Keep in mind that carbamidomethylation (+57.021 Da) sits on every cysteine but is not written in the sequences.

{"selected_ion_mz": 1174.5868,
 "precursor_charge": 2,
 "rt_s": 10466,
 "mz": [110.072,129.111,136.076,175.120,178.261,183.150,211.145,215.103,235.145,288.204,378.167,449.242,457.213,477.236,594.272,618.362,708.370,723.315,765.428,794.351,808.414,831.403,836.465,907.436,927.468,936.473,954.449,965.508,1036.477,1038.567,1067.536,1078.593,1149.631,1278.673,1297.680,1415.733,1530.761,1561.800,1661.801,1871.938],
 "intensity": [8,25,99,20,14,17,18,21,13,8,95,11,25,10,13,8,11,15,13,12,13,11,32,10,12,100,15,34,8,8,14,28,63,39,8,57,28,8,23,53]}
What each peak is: immonium H (110.072); immonium Y (136.076); y1 (175.120); int(PI-CO) (183.150); int(PI) (211.145); b2 (215.103); b3 (378.167); a4 (449.242); int(PIMD) (457.213); b4 (477.236); int(PIMDH) (594.272); y5 (618.362); y12^2 (708.370); int(PIMDHE) (723.315); y6 (765.428); y14^2 (831.403); y7 (836.465); y16-H2O^2 (927.468); y16^2 (936.473); y8 (965.508); y18^2 (1067.536); y9 (1078.593); y10 (1149.631); y11 (1278.673); y12 (1415.733); y13 (1530.761); y14 (1661.801); y16 (1871.938)
Peptide call: VDYVPIMDHEALEAFQTLTR
Confidence: 99%
Error: +3.1 ppm | Share of listed intensity explained: 86% | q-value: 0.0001 | Protein: Tryptophan synthase beta chain (trpB, Q2KE82) | Protein's organism: Rhizobium etli | Order not fixed by the main ion series: V1-D2, P5-I6, Q16-T19

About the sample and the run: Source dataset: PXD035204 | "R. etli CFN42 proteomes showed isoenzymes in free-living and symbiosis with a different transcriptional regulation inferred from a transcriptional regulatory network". The sample comes from Rhizobium etli CFN 42. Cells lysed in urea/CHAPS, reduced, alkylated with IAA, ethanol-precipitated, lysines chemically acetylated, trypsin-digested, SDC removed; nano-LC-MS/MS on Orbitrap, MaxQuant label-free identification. Sample details: strain: CFN42; material: free-living cells; setting: free-living culture; time: 6 h growth; medium: minimal medium with ammonium chloride and succinate. The protease here was trypsin. Acquired on LTQ with HCD.